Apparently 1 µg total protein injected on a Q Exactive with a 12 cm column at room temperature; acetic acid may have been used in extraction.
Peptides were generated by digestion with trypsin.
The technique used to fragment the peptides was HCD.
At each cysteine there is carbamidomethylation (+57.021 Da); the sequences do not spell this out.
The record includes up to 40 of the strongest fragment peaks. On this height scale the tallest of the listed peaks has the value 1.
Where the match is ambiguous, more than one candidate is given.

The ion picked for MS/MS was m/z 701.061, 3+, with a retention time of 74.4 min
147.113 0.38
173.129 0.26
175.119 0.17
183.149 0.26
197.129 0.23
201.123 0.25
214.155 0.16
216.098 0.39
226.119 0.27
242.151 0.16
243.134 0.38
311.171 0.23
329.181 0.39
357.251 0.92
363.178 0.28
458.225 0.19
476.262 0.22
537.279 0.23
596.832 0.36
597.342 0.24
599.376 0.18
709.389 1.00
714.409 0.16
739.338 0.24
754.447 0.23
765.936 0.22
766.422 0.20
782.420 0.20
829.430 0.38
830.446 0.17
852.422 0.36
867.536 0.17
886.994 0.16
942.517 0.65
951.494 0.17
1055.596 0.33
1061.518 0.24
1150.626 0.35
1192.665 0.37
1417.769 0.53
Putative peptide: LSQLEIPQHILDDLEPIK
Assignment confidence: high
Lower-ranked matches: none
Modifications: none
Explained intensity: 73%
Bond coverage: 13 of 17
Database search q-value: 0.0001
Order not fixed by the main ion series: L1-S2, P7-Q8, L14-E15, P16-I17
Assignments: 147.113: y1, 173.129: a2, 201.123: b2, 214.155: internal QL-CO, 216.098: internal SQ, 226.119: internal PQ, 242.151: internal QL, 243.134: internal LE, 311.171: b3-H2O, 329.181: b3, 357.251: y3, 363.178: internal PQH, 458.225: internal SQLE, 476.262: internal IPQH, 596.832: y10 2+, 599.376: y5, 709.389: y12 2+, 714.409: y6, 765.936: y13 2+, 829.430: y7, 830.446: y14 2+, 886.994: y15 2+, 942.517: y8, 1055.596: y9, 1192.665: y10, 1417.769: y12
Probably mixed in: RIEELILAGSAVISDGTFGR/3 at m/z 702.05, with 175.119: y1, 537.279: y5, 739.338: y7, 754.447: b6, 852.422: y8, 951.494: y9